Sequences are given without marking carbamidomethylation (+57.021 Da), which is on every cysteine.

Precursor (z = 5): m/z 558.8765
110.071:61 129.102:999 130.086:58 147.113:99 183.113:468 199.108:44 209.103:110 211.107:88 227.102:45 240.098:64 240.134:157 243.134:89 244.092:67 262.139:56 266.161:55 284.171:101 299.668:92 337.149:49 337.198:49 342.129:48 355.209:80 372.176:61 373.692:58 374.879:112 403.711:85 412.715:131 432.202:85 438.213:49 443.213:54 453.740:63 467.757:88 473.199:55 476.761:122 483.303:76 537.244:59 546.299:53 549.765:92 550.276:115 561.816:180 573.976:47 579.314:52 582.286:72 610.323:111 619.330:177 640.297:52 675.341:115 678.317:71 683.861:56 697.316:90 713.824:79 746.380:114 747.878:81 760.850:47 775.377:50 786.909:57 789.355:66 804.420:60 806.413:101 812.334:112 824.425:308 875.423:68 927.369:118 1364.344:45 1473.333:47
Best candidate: (-17.03)-QVEKNDDDQKIEQDGIKPEDKAHK
Confidence: almost certain, 99%
Other contenders: none in contention
Chemical formula: C117H188N34O45
Monoisotopic mass: 2789.3468 Da
Precursor mass error: -0.2 ppm
Intensity explained: 73%
Cleavages seen: 17 of 23
Protein: Neuromodulin (GAP43, P17677)
Neutral mass: 2789.346 Da
Order taken from the database: Q1-V2, E3-N5, E12-Q13, G15-I16, P18-E19
Labelled peaks:
- 110.071: Imm-H
- 129.102: y1-H2O
- 130.086: y1-NH3
- 147.113: y1
- 183.113: a2
- 199.108: int. PE-CO
- 209.103: int. AH
- 211.107: b2
- 227.102: int. PE
- 243.134: int. IE
- 244.092: int. DQ
- 266.161: y2-H2O
- 284.171: y2
- 299.668: y5(2+)
- 337.198: y3-H2O
- 342.129: int. PED
- 355.209: y3
- 374.879: y10(3+)
- 403.711: y7-H2O(2+)
- 412.715: y7(2+)
- 467.757: y8-H2O(2+)
- 473.199: int. KNDD
- 476.761: y8(2+)
- 483.303: y4
- 561.816: y10(2+)
- 579.314: y15(3+)
- 582.286: b5
- 610.323: y11-H2O(2+)
- 619.330: y11(2+)
- 640.297: b11-NH3(2+)
- 678.317: int. PEDKAH
- 697.316: b6
- 747.878: y13(2+)
- 804.420: y14(2+)
- 806.413: y7-H2O
- 812.334: b7
- 824.425: y7
- 927.369: b8

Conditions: The sample was obtained from Homo sapiens. Conditions of this sample: clinical group: histologically normal; time: adult; material: frontal cortex; extract: basic reversed-phase peptide fractionation; method: basic reversed-phase fractionation, LTQ Orbitrap Elite; fraction: 02. Proteins were subjected to digestion with trypsin. Spectra were acquired by HCD fragmentation.